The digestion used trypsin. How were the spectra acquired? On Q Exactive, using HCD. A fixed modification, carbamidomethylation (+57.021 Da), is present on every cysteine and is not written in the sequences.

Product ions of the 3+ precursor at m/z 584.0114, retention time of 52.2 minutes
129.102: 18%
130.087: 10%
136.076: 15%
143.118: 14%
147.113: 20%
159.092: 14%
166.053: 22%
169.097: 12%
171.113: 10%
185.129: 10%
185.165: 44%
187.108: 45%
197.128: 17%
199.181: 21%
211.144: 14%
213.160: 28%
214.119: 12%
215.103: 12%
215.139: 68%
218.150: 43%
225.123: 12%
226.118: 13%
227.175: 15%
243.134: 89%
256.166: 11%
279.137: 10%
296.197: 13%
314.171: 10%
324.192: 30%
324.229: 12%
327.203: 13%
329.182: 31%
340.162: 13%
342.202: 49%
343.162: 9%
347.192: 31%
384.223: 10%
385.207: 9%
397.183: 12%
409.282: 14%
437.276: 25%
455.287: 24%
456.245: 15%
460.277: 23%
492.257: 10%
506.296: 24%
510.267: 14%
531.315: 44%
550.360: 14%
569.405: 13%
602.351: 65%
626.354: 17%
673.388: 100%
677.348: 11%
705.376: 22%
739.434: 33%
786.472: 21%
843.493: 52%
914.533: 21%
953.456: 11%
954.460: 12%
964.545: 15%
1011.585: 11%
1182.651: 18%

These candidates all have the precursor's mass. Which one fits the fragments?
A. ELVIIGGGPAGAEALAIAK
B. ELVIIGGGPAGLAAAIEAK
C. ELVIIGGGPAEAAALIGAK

B (ELVIIGGGPAGLAAAIEAK). b and y ions matched to peaks: 13 for A, 18 for B and 11 for C.

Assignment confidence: confident, 99%
Marked peaks:
  129.102 y1-H2O
  130.087 y1-NH3
  143.118 int IG-CO
  147.113 y1
  169.097 int PA
  171.113 int IG
  185.129 int LA
  185.165 int LV-CO
  199.181 int II-CO
  213.160 int LV
  214.119 int AAA
  215.139 a2
  218.150 y2
  225.123 b2-H2O
  226.118 int GPA
  227.175 int II
  243.134 b2
  256.166 int LAA
  314.171 int AIE
  324.192 b3-H2O
  327.203 int LAAA
  329.182 y3-H2O
  342.202 b3
  347.192 y3
  385.207 int AAIE
  437.276 b4-H2O
  455.287 b4
  460.277 y4
  506.296 y11^2
  531.315 y5
  550.360 b5-H2O
  602.351 y6
  673.388 y7
  739.434 b8
  786.472 y8
  843.493 y9
  914.533 y10
  964.545 b11
  1011.585 y11
  1182.651 y14